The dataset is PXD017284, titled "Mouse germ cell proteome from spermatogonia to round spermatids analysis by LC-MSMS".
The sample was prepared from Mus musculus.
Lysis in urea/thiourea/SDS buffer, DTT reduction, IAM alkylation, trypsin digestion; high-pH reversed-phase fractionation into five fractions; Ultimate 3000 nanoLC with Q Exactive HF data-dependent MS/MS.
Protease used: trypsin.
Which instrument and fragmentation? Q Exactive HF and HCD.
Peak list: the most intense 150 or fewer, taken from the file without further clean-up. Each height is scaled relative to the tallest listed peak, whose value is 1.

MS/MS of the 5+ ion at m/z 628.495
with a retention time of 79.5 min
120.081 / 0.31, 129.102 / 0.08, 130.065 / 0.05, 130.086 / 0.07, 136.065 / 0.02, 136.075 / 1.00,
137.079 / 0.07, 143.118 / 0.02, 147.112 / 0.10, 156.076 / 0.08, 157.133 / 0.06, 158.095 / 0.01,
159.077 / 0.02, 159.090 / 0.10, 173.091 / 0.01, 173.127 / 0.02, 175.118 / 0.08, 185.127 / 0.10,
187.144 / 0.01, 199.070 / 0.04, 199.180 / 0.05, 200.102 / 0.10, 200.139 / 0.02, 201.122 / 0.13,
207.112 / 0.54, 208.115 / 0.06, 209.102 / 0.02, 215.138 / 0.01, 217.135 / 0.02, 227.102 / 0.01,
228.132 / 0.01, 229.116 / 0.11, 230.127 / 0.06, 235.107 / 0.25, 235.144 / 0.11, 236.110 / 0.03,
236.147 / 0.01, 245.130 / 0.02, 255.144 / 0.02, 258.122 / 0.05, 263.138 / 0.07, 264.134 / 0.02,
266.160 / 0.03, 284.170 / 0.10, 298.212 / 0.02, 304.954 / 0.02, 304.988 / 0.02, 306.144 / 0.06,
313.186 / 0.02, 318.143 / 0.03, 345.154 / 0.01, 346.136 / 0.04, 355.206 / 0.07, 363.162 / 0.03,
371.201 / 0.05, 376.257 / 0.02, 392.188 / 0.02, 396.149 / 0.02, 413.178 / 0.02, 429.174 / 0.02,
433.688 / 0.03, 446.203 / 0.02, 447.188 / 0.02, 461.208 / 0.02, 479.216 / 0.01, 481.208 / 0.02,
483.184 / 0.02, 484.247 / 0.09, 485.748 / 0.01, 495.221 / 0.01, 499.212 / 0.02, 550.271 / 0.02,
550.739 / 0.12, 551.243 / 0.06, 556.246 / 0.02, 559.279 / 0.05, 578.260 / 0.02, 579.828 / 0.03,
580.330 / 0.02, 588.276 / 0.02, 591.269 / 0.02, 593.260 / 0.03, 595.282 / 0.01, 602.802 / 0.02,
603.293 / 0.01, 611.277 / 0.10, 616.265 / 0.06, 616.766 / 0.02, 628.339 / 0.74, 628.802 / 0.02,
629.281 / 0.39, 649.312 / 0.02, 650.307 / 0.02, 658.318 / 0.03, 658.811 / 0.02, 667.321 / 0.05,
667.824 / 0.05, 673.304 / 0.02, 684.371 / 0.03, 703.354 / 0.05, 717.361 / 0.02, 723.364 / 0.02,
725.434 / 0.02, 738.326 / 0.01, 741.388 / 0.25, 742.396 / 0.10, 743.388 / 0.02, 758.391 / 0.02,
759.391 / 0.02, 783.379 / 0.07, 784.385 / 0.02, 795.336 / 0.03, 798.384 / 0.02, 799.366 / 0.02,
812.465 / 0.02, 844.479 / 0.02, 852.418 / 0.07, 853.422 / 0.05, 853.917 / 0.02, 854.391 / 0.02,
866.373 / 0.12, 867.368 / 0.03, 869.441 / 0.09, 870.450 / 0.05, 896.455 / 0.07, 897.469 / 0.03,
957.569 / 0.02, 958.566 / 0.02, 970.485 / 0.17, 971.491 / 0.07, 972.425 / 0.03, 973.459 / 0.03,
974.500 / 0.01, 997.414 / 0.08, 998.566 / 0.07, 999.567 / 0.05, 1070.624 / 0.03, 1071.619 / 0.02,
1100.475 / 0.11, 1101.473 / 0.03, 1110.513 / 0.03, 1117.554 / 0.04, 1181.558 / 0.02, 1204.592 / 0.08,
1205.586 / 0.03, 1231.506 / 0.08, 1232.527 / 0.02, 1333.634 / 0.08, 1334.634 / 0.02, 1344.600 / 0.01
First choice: AYAANSHQEQMLAQYVESFTQGSIEAHK
Chance of being right: 0.99
Mods: none
Molecular formula: C136H204N38O46S
Intensity explained: 62%
Bonds covered: 19 of 27
Order not shown by the fragments: A1-Y2, A4-S6, H7-E9, A13-Q14, Y15-V16, S23-I24
Interpreted peaks: 147.112 -> y1 | 284.170 -> y2 | 355.206 -> y3 | 484.247 -> y4 | 684.371 -> y6 | 741.388 -> y7 | 371.201 -> y7++ | 869.441 -> y8 | 970.485 -> y9 | 485.748 -> y9++ | 1117.554 -> y10 | 559.279 -> y10++ | 1204.592 -> y11 | 602.802 -> y11++ | 1333.634 -> y12 | 667.321 -> y12++ | 798.384 -> y14++ | 854.391 -> y22+++ | 235.107 -> b2 | 306.144 -> b3 | 578.260 -> b6 | 972.425 -> b9 | 1100.475 -> b10 | 550.739 -> b10++ | 1231.506 -> b11 | 616.265 -> b11++ | 1344.600 -> b12 | 129.102 -> y1-H2O | 130.086 -> y1-NH3 | 266.160 -> y2-H2O | 723.364 -> y7-H2O | 852.418 -> y8-NH3 | 550.271 -> y10-H2O++ | 658.318 -> y12-H2O++ | 658.811 -> y12-NH3++ | 413.178 -> b8-H2O++ | 207.112 -> a2 | 157.133 -> internal-LA-CO | 173.127 -> internal-SI-CO | 185.127 -> internal-LA | 200.102 -> internal-AQ | 201.122 -> internal-SI | 209.102 -> internal-AH | 217.135 -> internal-ML-CO | 229.116 -> internal-VE | 235.144 -> internal-YV-CO | 245.130 -> internal-ML | 263.138 -> internal-YV | 313.186 -> internal-LAQ | 363.162 -> internal-AQY | 120.081 -> F immonium | 136.075 -> Y immonium | 137.079 -> Y immonium isotope | 208.115 -> a2 isotope | 236.110 -> b2 isotope | 236.147 -> internal-YV-CO isotope | 551.243 -> b10++ isotope | 616.766 -> b11++ isotope | 667.824 -> y12++ isotope | 742.396 -> y7 isotope | 853.422 -> y8-NH3 isotope | 870.450 -> y8 isotope | 971.491 -> y9 isotope | 1101.473 -> b10 isotope | 1205.586 -> y11 isotope | 1334.634 -> y12 isotope